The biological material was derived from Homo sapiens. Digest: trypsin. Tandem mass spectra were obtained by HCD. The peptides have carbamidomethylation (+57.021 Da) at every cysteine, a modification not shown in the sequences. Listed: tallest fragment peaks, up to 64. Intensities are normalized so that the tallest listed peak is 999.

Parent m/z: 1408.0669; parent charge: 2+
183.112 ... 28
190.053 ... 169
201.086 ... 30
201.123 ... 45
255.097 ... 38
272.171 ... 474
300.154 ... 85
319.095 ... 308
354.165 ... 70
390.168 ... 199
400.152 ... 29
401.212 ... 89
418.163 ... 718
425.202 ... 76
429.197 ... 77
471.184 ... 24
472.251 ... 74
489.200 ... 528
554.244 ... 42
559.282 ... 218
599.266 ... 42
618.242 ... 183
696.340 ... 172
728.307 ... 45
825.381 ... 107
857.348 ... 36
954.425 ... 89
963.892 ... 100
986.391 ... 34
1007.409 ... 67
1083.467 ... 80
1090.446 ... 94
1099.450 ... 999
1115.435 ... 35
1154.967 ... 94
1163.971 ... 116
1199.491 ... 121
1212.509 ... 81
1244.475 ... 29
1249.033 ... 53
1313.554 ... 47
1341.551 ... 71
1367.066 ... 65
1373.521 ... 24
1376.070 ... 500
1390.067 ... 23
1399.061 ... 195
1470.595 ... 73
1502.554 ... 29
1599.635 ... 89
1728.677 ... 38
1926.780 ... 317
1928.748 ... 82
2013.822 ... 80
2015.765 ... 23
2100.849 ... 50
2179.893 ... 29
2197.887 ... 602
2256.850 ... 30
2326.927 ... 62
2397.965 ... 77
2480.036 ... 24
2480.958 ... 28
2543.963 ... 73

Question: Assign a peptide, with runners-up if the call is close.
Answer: {"(ac)-M(ox)EVAEPSSPTEEEEEEEEHSAEPR": "very strong"}

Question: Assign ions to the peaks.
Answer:
190.053	b1
201.086	int. AE
255.097	b2-CH4SO
272.171	y2
300.154	int. EVA
319.095	b2
354.165	b3-CH4SO
390.168	a3
400.152	b3-H2O
401.212	y3
418.163	b3
425.202	b4-CH4SO
429.197	int. EVAE
472.251	y4
489.200	b4
554.244	b5-CH4SO
559.282	y5
599.266	int. PSSPTE
618.242	b5
696.340	y6
825.381	y7
954.425	y8
963.892	y16++
1007.409	y17++
1083.467	y9
1090.446	y19-H2O++
1099.450	y19++
1154.967	y20-H2O++
1163.971	y20++
1199.491	y21++
1212.509	y10
1249.033	y22++
1313.554	y23++
1341.551	y11
1376.070	parent-CH4SO++
1399.061	parent-H2O++
1470.595	y12
1599.635	y13
1728.677	y14
1926.780	y16
2013.822	y17
2100.849	y18
2179.893	y19-H2O
2197.887	y19
2256.850	b19
2326.927	y20
2397.965	y21
2543.963	b22

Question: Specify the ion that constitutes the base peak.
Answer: m/z 1099.450 represents y19++, namely the last 19 residues (PSSPTEEEEEEEEHSAEPR), charge 2+.